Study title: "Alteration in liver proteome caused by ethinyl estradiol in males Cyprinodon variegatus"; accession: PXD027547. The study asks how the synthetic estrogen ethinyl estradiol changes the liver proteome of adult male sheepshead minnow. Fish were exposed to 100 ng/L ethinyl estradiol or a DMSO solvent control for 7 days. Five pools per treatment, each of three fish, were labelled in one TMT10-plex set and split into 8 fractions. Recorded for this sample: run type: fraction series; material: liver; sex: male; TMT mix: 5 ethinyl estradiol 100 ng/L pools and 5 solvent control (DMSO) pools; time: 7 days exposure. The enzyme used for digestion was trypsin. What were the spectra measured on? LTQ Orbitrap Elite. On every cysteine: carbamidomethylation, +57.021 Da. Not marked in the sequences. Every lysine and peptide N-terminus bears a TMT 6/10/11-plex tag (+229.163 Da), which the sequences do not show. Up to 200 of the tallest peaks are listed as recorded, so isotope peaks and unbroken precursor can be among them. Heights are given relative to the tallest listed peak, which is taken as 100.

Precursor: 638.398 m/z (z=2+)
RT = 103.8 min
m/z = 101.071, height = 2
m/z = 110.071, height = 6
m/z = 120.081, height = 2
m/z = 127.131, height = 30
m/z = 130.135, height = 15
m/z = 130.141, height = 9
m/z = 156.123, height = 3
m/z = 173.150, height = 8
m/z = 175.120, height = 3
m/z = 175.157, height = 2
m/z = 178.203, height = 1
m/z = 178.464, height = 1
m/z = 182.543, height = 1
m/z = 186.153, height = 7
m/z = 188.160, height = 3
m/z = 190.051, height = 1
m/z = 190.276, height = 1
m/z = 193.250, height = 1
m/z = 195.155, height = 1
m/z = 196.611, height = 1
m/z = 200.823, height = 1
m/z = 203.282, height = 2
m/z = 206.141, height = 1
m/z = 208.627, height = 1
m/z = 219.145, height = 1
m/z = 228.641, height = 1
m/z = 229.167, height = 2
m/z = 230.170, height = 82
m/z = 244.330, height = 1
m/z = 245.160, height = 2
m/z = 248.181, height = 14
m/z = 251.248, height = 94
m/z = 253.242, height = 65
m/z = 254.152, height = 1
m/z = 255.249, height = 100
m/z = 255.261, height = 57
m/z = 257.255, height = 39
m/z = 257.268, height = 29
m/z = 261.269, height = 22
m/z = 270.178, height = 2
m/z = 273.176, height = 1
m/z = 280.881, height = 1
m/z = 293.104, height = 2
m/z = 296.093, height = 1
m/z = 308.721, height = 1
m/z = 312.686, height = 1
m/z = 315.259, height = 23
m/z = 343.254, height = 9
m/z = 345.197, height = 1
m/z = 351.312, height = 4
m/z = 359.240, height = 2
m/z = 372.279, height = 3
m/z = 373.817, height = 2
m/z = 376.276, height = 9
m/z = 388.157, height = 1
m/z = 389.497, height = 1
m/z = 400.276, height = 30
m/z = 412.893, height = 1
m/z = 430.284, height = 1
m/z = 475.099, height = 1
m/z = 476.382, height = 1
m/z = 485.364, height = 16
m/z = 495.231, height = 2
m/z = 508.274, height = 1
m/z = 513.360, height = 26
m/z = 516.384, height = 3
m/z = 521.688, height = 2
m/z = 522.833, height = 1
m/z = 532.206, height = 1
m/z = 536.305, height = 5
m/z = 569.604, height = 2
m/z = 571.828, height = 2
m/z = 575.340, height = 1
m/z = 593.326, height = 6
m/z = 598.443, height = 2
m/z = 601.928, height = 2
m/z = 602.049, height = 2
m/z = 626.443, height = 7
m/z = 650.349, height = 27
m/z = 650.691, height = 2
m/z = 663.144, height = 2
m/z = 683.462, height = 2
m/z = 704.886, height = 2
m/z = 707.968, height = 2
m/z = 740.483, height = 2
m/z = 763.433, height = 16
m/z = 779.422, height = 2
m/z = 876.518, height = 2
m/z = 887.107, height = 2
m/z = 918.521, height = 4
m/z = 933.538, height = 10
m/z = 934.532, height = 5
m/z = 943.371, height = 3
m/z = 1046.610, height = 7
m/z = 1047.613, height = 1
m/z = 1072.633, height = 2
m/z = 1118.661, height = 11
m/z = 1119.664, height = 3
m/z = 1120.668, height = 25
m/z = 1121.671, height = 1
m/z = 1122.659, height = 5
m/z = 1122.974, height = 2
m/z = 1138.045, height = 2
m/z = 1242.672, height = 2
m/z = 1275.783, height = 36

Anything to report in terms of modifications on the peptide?
No, none.

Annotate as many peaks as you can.
376.28 → y(1) +K
536.31 → y(2) +C
593.33 → y(3) +G
650.35 → y(4) +G
763.43 → y(5) +I
876.52 → y(6) +I
933.54 → y(7) +G
343.25 → b(1) +I
400.28 → b(2) +G
513.36 → b(3) +I
626.44 → b(4) +I
683.46 → b(5) +G
740.48 → b(6) +G
315.26 → a(1)
372.28 → a(2)
485.36 → a(3)
1275.78 → prec
230.17 → intact tag
127.13 → reporter ion
130.14 → reporter ion
130.14 → reporter ion

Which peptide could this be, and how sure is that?
IGIIGGCK (very high, 99%)